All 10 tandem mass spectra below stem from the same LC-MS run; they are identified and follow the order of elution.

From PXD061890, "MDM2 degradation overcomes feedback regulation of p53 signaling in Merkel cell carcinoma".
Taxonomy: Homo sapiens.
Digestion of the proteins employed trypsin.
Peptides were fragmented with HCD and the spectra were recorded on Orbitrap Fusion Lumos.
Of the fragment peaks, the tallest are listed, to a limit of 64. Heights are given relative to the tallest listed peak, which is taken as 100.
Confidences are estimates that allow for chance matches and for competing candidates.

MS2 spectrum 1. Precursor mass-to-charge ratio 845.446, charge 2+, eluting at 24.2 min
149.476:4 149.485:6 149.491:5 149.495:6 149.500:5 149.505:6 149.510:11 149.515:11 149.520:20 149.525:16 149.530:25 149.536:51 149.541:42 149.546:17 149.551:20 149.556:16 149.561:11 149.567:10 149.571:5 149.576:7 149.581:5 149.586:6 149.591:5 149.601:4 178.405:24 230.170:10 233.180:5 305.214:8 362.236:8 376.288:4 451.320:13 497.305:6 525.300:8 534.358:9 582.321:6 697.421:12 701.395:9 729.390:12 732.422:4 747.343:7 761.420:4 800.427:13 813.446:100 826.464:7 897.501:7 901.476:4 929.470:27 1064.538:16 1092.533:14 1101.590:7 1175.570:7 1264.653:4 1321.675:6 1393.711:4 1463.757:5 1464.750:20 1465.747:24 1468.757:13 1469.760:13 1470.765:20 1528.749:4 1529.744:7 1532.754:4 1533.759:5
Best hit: [TMTpro]-GYGFAEYM[Oxidation]K[TMTpro] [90%]
Intensity explained: 38%
Cleavages seen: 8 of 8
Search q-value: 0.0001
Identified fragments: 305.21 = tag ion, 362.24 = b1+, 451.32 = y1+, 497.31 = a2+, 525.30 = b2+, 534.36 = y2-CH4SO+, 582.32 = b3+, 697.42 = y3-CH4SO+, 701.40 = a4+, 729.39 = b4+, 761.42 = y3+, 800.43 = b5+, 813.45 = parent-CH4SO++, 826.46 = y4-CH4SO+, 897.50 = y5-CH4SO+, 901.48 = a6+, 929.47 = b6+, 1064.54 = a7+, 1092.53 = b7+, 1101.59 = y7-CH4SO+, 1175.57 = b8-CH4SO+, 1264.65 = y8-CH4SO+

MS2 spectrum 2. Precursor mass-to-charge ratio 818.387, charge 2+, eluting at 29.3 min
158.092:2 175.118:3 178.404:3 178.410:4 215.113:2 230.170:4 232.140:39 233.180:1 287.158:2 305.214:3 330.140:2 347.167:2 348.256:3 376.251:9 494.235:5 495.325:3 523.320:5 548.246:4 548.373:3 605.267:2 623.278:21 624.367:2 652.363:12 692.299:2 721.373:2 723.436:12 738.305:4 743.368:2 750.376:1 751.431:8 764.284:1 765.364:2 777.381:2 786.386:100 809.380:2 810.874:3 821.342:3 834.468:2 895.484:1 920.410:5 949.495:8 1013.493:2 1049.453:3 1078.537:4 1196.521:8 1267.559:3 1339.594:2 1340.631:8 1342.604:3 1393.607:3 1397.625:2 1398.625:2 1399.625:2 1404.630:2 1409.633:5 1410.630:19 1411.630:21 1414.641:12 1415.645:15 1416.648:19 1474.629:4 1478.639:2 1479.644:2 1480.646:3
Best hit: [TMTpro]-AFEVM[Oxidation]DEFDGR [99%]
Intensity explained: 64%
Cleavages seen: 10 of 10
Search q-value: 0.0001
Identified fragments: 158.09 = y1-NH3+, 175.12 = y1+, 215.11 = y2-NH3+, 232.14 = y2+, 305.21 = tag ion, 330.14 = y3-NH3+, 347.17 = y3+, 348.26 = a1+, 376.25 = b1+, 494.24 = y4+, 495.33 = a2+, 523.32 = b2+, 605.27 = y5-H2O+, 623.28 = y5+, 624.37 = a3+, 652.36 = b3+, 723.44 = a4+, 738.31 = y6+, 751.43 = b4+, 786.39 = parent-CH4SO++, 809.38 = parent-H2O++, 821.34 = y7-CH4SO+, 834.47 = b5-CH4SO+, 920.41 = y8-CH4SO+, 949.50 = b6-CH4SO+, 1013.49 = b6+, 1049.45 = y9-CH4SO+, 1078.54 = b7-CH4SO+, 1196.52 = y10-CH4SO+, 1340.63 = b9-CH4SO+, 1404.63 = b9+

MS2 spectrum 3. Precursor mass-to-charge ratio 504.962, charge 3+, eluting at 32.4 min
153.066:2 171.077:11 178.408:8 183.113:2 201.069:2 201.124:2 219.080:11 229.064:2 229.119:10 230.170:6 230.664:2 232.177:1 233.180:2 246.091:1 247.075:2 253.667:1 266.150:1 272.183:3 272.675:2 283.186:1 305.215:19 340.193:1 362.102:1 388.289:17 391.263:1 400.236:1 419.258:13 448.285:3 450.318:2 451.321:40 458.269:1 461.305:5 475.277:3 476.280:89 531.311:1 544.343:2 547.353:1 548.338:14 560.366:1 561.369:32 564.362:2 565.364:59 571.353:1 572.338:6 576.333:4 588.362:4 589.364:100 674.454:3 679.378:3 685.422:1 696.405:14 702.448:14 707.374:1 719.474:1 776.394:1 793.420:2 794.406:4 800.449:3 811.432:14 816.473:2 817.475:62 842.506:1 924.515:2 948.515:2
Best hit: [TMTpro]-NGLLDMNK[TMTpro] [99%]
Intensity explained: 85%
Cleavages seen: 7 of 7
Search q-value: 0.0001
Identified fragments: 201.12 = int LD-CO, 219.08 = int DM-CO, 229.12 = int LD, 246.09 = int MN, 247.08 = int DM, 283.19 = y2++, 305.22 = tag ion, 340.19 = y3-NH3++, 391.26 = a1+, 419.26 = b1+, 448.29 = a2+, 451.32 = y1+, 458.27 = b2-H2O+, 476.28 = b2+, 547.35 = y2-H2O+, 548.34 = y2-NH3+, 561.37 = a3+, 565.36 = y2+, 571.35 = b3-H2O+, 572.34 = b3-NH3+, 589.36 = b3+, 674.45 = a4+, 679.38 = y3-NH3+, 685.42 = b4-NH3+, 696.41 = y3+, 702.45 = b4+, 793.42 = y4-H2O+, 794.41 = y4-NH3+, 800.45 = b5-NH3+, 811.43 = y4+, 817.48 = b5+, 924.52 = y5+, 948.52 = b6+

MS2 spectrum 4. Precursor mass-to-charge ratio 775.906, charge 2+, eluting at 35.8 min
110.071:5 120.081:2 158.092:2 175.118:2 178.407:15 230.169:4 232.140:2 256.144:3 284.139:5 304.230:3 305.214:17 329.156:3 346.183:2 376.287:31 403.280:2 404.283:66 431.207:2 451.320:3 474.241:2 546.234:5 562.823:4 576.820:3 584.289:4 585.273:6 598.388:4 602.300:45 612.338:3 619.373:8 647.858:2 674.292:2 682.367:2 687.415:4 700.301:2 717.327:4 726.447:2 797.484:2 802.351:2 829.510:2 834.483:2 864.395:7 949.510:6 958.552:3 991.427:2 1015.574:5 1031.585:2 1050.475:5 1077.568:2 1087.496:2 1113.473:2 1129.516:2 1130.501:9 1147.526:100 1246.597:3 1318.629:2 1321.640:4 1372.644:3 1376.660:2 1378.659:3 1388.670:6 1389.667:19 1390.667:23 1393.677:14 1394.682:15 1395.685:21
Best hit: [TMTpro]-VPWFDQQNGR [99%]
Intensity explained: 63%
Cleavages seen: 9 of 9
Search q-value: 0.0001
Identified fragments: 120.08 = F immonium, 158.09 = y1-NH3+, 175.12 = y1+, 232.14 = y2+, 256.14 = int PW-CO, 284.14 = int PW, 305.21 = tag ion, 329.16 = y3-NH3+, 346.18 = y3+, 376.29 = a1+, 404.28 = b1+, 431.21 = int PWF, 474.24 = y4+, 546.23 = int PWFD, 585.27 = y5-NH3+, 602.30 = y5+, 674.29 = int PWFDQ, 687.42 = b3+, 700.30 = y6-NH3+, 717.33 = y6+, 802.35 = int PWFDQQ, 834.48 = b4+, 864.40 = y7+, 949.51 = b5+, 1050.48 = y8+, 1077.57 = b6+, 1129.52 = y9-H2O+, 1130.50 = y9-NH3+, 1147.53 = y9+

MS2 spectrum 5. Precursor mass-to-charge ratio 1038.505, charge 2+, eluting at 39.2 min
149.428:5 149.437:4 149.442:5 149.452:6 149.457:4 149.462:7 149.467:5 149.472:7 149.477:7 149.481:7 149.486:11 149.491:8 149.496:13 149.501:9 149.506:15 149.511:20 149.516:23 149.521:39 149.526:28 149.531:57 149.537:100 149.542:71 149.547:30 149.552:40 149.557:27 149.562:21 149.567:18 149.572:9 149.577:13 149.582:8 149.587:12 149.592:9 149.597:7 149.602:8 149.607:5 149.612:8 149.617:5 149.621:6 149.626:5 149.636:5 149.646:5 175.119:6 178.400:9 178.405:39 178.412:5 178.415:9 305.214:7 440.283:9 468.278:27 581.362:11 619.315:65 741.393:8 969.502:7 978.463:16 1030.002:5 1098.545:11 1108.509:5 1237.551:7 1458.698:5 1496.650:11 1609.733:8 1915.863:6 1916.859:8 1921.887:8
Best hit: [TMTpro]-YIC[Carbamidomethyl]VEEPFDGTNTAR [99%]
Intensity explained: 17%
Cleavages seen: 7 of 14
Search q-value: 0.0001
Identified fragments: 175.12 = y1+, 305.21 = tag ion, 440.28 = a1+, 468.28 = b1+, 581.36 = b2+, 619.32 = y6+, 741.39 = b3+, 969.50 = b5+, 978.46 = y9+, 1098.55 = b6+

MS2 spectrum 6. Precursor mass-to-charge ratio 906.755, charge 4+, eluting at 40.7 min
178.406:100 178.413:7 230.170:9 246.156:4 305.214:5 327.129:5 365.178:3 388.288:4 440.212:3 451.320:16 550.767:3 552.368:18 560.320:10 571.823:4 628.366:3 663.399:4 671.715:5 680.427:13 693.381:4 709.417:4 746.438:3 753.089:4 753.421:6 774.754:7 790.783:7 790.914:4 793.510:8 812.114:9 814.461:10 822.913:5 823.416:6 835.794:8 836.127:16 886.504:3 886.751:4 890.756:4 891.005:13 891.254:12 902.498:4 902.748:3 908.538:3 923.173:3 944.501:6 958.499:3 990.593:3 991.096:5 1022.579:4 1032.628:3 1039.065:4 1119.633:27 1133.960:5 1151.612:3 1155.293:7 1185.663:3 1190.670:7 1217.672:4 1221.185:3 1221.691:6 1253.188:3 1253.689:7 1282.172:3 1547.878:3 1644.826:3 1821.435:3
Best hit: [TMTpro]-K[TMTpro]M[Oxidation]EEIC[Carbamidomethyl]GGDK[TMTpro]PFLAPNDLQTK[TMTpro] [99%]
Intensity explained: 52%
Cleavages seen: 12 of 20
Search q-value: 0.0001
Identified fragments: 305.21 = tag ion, 327.13 = int PND, 440.21 = int PNDL, 451.32 = y1+, 552.37 = y2+, 560.32 = y7++, 571.82 = b4++, 628.37 = b5++, 663.40 = y3-NH3+, 680.43 = y3+, 793.51 = y4+, 812.11 = b13+++, 822.91 = b9++, 823.42 = b9++ isotope, 835.79 = b14+++, 836.13 = b14+++ isotope, 890.76 = parent-CH4SO++++, 891.01 = parent-CH4SO++++ isotope, 891.25 = parent-CH4SO++++ 2nd isotope, 902.50 = parent-NH3++++, 902.75 = parent-NH3++++ isotope, 908.54 = y5+, 944.50 = b17+++, 990.59 = y12++, 991.10 = y12++ isotope, 1022.58 = y6+, 1039.07 = b10++, 1119.63 = y7+, 1190.67 = y8+, 1217.67 = b13++, 1253.19 = b14++, 1253.69 = b14++ isotope, 1547.88 = y11+, 1644.83 = b9+

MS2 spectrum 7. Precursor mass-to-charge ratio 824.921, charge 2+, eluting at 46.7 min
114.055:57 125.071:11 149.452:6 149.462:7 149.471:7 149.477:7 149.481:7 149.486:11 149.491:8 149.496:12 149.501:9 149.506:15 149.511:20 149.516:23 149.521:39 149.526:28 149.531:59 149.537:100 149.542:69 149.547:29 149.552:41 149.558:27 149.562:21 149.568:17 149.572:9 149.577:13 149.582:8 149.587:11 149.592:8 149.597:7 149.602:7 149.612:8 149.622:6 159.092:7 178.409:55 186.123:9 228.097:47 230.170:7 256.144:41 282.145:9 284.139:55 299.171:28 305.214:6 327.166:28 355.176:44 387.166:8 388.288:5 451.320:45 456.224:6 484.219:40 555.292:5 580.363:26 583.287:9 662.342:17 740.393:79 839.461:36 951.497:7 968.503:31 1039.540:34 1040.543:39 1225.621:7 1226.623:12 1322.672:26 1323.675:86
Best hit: [Acetyl]-ANVPWAEVC[Carbamidomethyl]EK[TMTpro] [99%]
Intensity explained: 38%
Cleavages seen: 10 of 10
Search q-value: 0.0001
Identified fragments: 114.06 = b1+, 159.09 = W immonium, 228.10 = b2+, 299.17 = a3+, 305.21 = tag ion, 327.17 = b3+, 355.18 = int PWA, 387.17 = int WAE, 451.32 = y1+, 484.22 = int PWAE, 580.36 = y2+, 583.29 = int PWAEV, 740.39 = y3+, 839.46 = y4+, 968.50 = y5+, 1039.54 = y6+, 1040.54 = y6+ isotope, 1225.62 = y7+, 1322.67 = y8+

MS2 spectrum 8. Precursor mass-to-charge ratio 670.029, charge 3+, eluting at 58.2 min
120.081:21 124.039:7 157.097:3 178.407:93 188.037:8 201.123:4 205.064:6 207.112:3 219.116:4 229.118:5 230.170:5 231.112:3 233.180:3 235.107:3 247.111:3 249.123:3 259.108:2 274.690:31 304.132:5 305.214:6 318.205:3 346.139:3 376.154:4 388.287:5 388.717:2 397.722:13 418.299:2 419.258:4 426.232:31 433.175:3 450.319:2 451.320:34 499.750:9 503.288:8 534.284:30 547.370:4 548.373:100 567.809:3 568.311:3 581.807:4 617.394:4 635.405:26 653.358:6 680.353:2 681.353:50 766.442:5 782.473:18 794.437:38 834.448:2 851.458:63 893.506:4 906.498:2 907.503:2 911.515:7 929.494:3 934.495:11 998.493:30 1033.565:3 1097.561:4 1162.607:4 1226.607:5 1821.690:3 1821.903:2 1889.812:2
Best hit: [TMTpro]-NDFLGM[Oxidation]VEFSPK[TMTpro] [99%]
Intensity explained: 70%
Cleavages seen: 11 of 11
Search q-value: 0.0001
Identified fragments: 120.08 = F immonium, 201.12 = int VE-CO, 205.06 = int GM[Oxidation], 207.11 = int FS-CO, 219.12 = int M[Oxidation]V-CO, 229.12 = int VE, 235.11 = int FS, 247.11 = int M[Oxidation]V, 274.69 = y2++, 304.13 = int GM[Oxidation]V, 305.21 = tag ion, 318.21 = y3++, 376.15 = int M[Oxidation]VE, 419.26 = b1+, 433.18 = int GM[Oxidation]VE, 451.32 = y1+, 534.28 = b2+, 548.37 = y2+, 617.39 = y3-H2O+, 635.41 = y3+, 653.36 = a3+, 681.35 = b3+, 766.44 = a4+, 782.47 = y4+, 794.44 = b4+, 851.46 = b5+, 893.51 = y5-H2O+, 911.52 = y5+, 934.50 = b6-CH4SO+, 998.49 = b6+, 1033.57 = b7-CH4SO+, 1097.56 = b7+, 1162.61 = b8-CH4SO+, 1226.61 = b8+

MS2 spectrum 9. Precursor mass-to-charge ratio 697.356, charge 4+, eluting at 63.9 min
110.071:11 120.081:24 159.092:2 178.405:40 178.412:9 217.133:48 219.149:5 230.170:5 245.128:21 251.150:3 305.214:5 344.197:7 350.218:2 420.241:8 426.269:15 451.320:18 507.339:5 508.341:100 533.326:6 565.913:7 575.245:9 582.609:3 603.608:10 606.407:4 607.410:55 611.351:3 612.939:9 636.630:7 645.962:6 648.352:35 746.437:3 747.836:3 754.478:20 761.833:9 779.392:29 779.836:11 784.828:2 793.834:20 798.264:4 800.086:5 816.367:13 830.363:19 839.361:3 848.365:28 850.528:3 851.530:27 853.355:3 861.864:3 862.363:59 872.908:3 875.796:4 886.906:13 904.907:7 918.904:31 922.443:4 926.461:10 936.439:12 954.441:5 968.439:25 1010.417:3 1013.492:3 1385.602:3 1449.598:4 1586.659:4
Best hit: [TMTpro]-DIDMFSM[Oxidation]C[Carbamidomethyl]EHHLVPFVGK[TMTpro] [99%]
Intensity explained: 71%
Cleavages seen: 15 of 17
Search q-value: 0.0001
Identified fragments: 110.07 = H immonium, 120.08 = F immonium, 217.13 = int PF-CO, 245.13 = int PF, 251.15 = int HL, 305.21 = tag ion, 344.20 = int VPF, 350.22 = int HLV, 420.24 = b1+, 426.27 = y5++, 451.32 = y1+, 508.34 = y2+, 533.33 = b2+, 575.25 = b11+++, 607.41 = y3+, 612.94 = b12+++, 645.96 = b13+++, 648.35 = b3+, 754.48 = y4+, 779.39 = b4+, 784.83 = b10-H2O++, 793.83 = b10++, 851.53 = y5+, 853.36 = b11-H2O++, 862.36 = b11++, 918.90 = b12++, 926.46 = b5+, 968.44 = b13++, 1013.49 = b6+, 1385.60 = b9-CH4SO+, 1449.60 = b9+, 1586.66 = b10+

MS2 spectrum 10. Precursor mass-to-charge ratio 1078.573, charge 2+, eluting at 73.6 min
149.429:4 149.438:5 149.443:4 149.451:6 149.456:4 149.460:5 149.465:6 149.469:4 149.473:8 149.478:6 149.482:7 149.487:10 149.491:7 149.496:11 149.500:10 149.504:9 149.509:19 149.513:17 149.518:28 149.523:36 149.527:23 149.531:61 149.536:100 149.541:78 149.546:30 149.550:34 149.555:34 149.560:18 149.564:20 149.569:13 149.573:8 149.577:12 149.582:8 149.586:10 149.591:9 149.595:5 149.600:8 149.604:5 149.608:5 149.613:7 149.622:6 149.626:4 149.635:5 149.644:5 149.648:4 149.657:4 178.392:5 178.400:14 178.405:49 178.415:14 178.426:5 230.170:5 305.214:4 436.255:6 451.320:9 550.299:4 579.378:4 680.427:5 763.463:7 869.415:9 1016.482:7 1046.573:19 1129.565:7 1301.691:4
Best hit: [TMTpro]-MNFGDFLTVM[Oxidation]TQK[TMTpro] [90%]
Intensity explained: 9%
Cleavages seen: 8 of 12
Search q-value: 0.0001
Identified fragments: 305.21 = tag ion, 436.26 = b1+, 451.32 = y1+, 550.30 = b2+, 579.38 = y2+, 680.43 = y3+, 763.46 = y4-CH4SO+, 869.42 = b5+, 1016.48 = b6+, 1046.57 = parent-CH4SO++, 1129.57 = b7+